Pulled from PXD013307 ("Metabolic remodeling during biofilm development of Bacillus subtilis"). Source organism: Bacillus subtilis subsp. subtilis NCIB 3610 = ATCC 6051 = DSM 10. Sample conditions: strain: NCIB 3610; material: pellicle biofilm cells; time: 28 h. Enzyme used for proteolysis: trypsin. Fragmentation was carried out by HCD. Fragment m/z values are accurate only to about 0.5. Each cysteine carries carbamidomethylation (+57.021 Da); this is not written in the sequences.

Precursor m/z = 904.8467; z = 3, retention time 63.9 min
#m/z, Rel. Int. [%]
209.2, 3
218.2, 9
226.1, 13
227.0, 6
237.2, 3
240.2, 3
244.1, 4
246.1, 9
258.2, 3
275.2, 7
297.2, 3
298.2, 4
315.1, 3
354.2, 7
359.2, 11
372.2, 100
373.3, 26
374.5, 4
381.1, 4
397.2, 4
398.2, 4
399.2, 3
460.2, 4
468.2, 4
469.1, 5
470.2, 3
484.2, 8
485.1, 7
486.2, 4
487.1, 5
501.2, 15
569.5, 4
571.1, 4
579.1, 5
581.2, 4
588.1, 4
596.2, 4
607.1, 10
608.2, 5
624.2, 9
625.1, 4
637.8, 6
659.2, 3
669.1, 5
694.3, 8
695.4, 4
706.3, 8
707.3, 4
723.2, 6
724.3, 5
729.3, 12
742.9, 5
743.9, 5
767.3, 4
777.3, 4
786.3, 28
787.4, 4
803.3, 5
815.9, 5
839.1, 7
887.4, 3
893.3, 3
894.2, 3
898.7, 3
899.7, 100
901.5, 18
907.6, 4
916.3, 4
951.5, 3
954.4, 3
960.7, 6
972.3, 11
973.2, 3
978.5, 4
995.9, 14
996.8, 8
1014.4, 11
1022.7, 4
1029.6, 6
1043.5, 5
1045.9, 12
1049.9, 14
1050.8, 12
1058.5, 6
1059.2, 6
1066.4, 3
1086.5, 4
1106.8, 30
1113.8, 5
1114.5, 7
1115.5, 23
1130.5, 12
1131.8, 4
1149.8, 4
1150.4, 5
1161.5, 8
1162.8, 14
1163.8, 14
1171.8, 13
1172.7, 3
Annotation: y2 +AK 218.2 | y3 +G 275.2 | y4 +P 372.2 | y19++ 995.9 | b3 +QAD 315.1 | b5 +TA 487.1 | b6 +H 624.2 | b9 +VAL 907.6 | b10 +A 978.5 | b17-H2O++ 899.7 | y4 13C 373.3 | b6 13C 625.1
Peptide: QADTAHVALAWLLTRPAIDAIIPGAK 95%
Modified residues: none
Molecular formula: C124H202N34O34
Precursor mass error: +2.2 ppm
Explained intensity: 32%
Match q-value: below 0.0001
From protein: Uncharacterized oxidoreductase YccK (yccK, P46905)
Position in protein: 256-281
Organism: Bacillus subtilis